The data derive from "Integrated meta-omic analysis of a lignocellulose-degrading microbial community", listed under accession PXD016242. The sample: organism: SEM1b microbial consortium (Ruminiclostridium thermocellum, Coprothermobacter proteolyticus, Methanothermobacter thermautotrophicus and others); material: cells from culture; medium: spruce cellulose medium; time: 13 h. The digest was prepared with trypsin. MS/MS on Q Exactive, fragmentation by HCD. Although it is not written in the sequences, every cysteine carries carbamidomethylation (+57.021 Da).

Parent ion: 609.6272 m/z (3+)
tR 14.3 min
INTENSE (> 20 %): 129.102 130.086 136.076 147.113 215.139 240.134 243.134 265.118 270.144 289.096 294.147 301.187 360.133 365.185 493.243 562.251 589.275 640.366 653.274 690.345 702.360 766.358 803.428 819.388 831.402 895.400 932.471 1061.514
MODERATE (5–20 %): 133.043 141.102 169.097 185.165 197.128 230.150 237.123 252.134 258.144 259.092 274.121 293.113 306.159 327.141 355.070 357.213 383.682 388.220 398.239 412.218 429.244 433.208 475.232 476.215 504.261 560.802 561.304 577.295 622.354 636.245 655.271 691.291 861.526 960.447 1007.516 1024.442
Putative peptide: LEKPATYEEICQAM(+15.99)K, probability 99%
Formula: C78H127N19O27S2
Theoretical neutral mass: 1825.8590 Da
Share of listed intensity explained: 85%
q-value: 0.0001
Measured neutral mass: 1825.860 Da
Order taken from the database: L1-E2, K3-T6
Explained peaks: 147.113 is y1 +K, 294.147 is y2 +M(+15.99), 365.185 is y3 +A, 493.243 is y4 +Q, 653.274 is y5 +C, 327.141 is y5++, 766.358 is y6 +I, 383.682 is y6++, 895.400 is y7 +E, 1024.442 is y8 +E, 243.134 is b2 +LE, 640.366 is b6, 803.428 is b7 +Y, 932.471 is b8 +E, 1061.514 is b9 +E, 129.102 is y1-H2O, 130.086 is y1-NH3, 230.150 is y2-CH4SO, 301.187 is y3-CH4SO, 429.244 is y4-CH4SO, 475.232 is y4-H2O, 476.215 is y4-NH3, 589.275 is y5-CH4SO, 636.245 is y5-NH3, 702.360 is y6-CH4SO, 831.402 is y7-CH4SO, 960.447 is y8-CH4SO, 622.354 is b6-H2O, 215.139 is a2, 141.102 is PA-CO internal, 169.097 is PA internal, 237.123 is TY-CO internal, 240.134 is EK-H2O internal, 252.134 is PAT-H2O internal, 258.144 is EK internal, 259.092 is EE internal, 265.118 is TY internal, 270.144 is PAT internal, 274.121 is IC internal, 289.096 is CQ internal, 293.113 is YE internal, 360.133 is CQA internal, 398.239 is KPAT internal, 433.208 is PATY internal, 562.251 is PATYE internal, 691.291 is PATYEE internal, 133.043 is immonium C(cam), 136.076 is immonium Y